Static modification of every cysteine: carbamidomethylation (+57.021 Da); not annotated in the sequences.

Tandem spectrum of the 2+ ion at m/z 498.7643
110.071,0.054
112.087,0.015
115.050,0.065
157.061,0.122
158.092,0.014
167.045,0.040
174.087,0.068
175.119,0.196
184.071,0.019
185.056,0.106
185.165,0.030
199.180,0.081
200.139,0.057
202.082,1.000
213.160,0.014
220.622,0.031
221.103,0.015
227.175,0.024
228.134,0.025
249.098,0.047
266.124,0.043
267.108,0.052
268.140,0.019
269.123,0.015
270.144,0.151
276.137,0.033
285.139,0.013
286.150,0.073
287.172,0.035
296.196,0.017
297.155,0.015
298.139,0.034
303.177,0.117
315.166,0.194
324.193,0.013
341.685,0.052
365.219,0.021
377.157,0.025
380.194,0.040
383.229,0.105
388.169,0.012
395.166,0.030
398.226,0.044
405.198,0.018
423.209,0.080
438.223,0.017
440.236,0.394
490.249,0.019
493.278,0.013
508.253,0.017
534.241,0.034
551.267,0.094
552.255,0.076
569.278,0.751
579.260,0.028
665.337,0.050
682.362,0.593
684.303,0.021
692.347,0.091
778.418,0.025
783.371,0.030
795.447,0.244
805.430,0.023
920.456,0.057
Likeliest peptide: SNLIEHQR [near certain, 99%]
PTMs: none
Formula: C41H69N15O14
Error: -0.8 ppm
Matched intensity: 83%
Backbone bonds with an ion: 6 of 7
Stretches of unproven order: S1-N2
Peak labels:
- 175.119: y1
- 303.177: y2
- 440.236: y3
- 569.278: y4
- 682.362: y5
- 341.685: y5 2+
- 795.447: y6
- 398.226: y6 2+
- 202.082: b2
- 315.166: b3
- 158.092: y1-NH3
- 286.150: y2-NH3
- 423.209: y3-NH3
- 551.267: y4-H2O
- 552.255: y4-NH3
- 276.137: y4-H2O 2+
- 665.337: y5-NH3
- 778.418: y6-NH3
- 184.071: b2-H2O
- 185.056: b2-NH3
- 297.155: b3-H2O
- 298.139: b3-NH3
- 174.087: a2
- 287.172: a3
- 490.249: precursor-NH3 2+
- 199.180: internal LI-CO
- 200.139: internal NL-CO
- 227.175: internal LI
- 228.134: internal NL
- 249.098: internal EH-H2O
- 266.124: internal HQ
- 267.108: internal EH
- 377.157: internal EHQ-H2O
- 380.194: internal IEH
- 395.166: internal EHQ
- 493.278: internal LIEH
- 508.253: internal IEHQ
- 110.071: immonium H
- 112.087: immonium R-NH3

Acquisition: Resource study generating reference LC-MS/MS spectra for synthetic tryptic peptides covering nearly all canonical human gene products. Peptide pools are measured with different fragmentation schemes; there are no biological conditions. Sample conditions: run type: standard. Fragment ions were generated by HCD. No biological sample was used; the peptides were synthesised.